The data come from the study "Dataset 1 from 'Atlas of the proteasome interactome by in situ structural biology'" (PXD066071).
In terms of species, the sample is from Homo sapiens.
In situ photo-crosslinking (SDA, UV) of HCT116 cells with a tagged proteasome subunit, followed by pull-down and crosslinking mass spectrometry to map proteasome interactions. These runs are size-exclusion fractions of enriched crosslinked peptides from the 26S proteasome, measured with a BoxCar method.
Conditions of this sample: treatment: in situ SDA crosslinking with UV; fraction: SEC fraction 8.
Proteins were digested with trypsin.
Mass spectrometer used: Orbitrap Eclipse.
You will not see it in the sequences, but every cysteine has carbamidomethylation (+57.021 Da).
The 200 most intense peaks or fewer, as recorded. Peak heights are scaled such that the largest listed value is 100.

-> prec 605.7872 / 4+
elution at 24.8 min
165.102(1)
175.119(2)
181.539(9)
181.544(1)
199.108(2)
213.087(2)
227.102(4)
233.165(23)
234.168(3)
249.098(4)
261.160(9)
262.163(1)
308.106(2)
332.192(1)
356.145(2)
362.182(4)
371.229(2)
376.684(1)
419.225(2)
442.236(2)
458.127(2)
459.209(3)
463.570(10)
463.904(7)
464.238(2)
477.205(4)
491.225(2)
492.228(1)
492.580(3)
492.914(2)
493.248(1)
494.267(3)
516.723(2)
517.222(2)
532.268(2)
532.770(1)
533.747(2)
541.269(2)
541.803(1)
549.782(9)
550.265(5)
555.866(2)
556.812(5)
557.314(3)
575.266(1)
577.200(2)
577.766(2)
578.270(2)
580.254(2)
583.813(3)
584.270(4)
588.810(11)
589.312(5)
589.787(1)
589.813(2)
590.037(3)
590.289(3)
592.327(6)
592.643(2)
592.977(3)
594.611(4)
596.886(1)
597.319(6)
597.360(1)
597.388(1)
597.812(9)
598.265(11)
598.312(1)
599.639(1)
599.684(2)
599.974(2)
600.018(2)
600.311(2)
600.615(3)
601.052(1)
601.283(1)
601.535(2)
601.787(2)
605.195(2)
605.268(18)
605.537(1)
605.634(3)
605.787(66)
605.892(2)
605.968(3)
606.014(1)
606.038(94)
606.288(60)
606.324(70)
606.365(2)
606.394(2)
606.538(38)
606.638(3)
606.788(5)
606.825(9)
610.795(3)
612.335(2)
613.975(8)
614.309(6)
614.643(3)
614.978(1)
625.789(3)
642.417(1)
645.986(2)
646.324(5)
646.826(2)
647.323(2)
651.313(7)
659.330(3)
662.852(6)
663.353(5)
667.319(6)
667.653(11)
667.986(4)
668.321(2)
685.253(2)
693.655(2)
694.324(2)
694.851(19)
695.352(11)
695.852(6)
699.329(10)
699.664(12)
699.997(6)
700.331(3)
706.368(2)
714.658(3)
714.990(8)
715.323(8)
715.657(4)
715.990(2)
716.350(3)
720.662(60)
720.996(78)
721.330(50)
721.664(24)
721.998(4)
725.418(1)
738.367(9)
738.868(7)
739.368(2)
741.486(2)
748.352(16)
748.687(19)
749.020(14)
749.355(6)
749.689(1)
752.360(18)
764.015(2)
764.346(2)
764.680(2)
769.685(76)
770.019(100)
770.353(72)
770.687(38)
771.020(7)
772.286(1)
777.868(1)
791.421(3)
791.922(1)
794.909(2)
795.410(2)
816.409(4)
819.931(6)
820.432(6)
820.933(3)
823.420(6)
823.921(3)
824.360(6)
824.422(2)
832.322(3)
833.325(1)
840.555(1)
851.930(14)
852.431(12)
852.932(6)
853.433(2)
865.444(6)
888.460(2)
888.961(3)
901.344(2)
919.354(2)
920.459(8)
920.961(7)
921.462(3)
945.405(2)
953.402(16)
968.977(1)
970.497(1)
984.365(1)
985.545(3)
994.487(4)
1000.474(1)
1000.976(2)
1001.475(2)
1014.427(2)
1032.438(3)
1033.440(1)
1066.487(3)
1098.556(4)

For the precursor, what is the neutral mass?
2419.120 Da = 4 × (m/z − 1.00728).

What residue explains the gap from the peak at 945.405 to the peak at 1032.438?
Gap: 87.033 | Match: serine (S) | Residue mass: 87.032

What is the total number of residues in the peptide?
The peptide has 20 residues.

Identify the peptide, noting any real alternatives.
1) IFCCHGGLSPDLQSM(+15.99)EQIRR - confident

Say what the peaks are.
y1 (175.12); int. PD (213.09); a2 (233.17); a2+i (234.17); b2 (261.16); b2+i (262.16); int. FC (308.11); int. CCH (458.13); y11(3+) (463.57); y11(3+)+i (463.90); y11(3+)+2i (464.24); y12(3+) (492.58); y12(3+)+i (492.91); y12(3+)+2i (493.25); b9(2+) (516.72); b9(2+)+i (517.22); y8(2+) (532.27); y8(2+)+i (532.77); y9-CH4SO(2+) (556.81); y9-CH4SO(2+)+i (557.31); y9(2+) (588.81); y9(2+)+i (589.31); parent-CH4SO(4+) (589.79); y9(2+)+2i (589.81); parent-CH4SO(4+)+i (590.04); parent-CH4SO(4+)+2i (590.29); parent-H2O(4+) (601.28); parent-NH3(4+) (601.54); parent-NH3(4+)+i (601.79); int. FCCH (605.20); parent(4+) (605.79); y16(3+) (613.98); y16(3+)+i (614.31); y16(3+)+2i (614.64); y16(3+)+3i (614.98); y10(2+) (646.32); y10(2+)+i (646.83); y10(2+)+2i (647.32); y11-CH4SO(2+) (662.85); y11-CH4SO(2+)+i (663.35); y17(3+) (667.32); y17(3+)+i (667.65); y17(3+)+2i (667.99); y17(3+)+3i (668.32); y11(2+) (694.85); y11(2+)+i (695.35); y11(2+)+2i (695.85); y12-CH4SO(2+) (706.37); y18(3+) (720.66); y18(3+)+i (721.00); y18(3+)+2i (721.33); y18(3+)+3i (721.66); y12(2+) (738.37); y12(2+)+i (738.87); y12(2+)+2i (739.37); y19(3+) (769.69); y19(3+)+i (770.02); y19(3+)+2i (770.35); y19(3+)+3i (770.69); y14-CH4SO(2+) (791.42); y14-CH4SO(2+)+i (791.92); y13(2+) (794.91); y13(2+)+i (795.41); y15-CH4SO(2+) (819.93); y15-CH4SO(2+)+i (820.43); y15-CH4SO(2+)+2i (820.93); y14(2+) (823.42); y14(2+)+i (823.92); y14(2+)+2i (824.42); b7 (832.32); b7+i (833.33); y15(2+) (851.93); y15(2+)+i (852.43); y15(2+)+2i (852.93); y15(2+)+3i (853.43); y16-CH4SO(2+) (888.46); y16-CH4SO(2+)+i (888.96); y16(2+) (920.46); y16(2+)+i (920.96); y16(2+)+2i (921.46); b8 (945.41); y17(2+) (1000.47); y17(2+)+i (1000.98); y17(2+)+2i (1001.48); b9-H2O (1014.43); b9 (1032.44); b9+i (1033.44)

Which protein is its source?
Serine/threonine-protein phosphatase PP1-alpha catalytic subunit (PPP1CA, P62136), residues 169 to 188; number of other genes with the same peptide: 2.

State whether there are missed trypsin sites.
The chain stayed uncut after R19, which makes 1.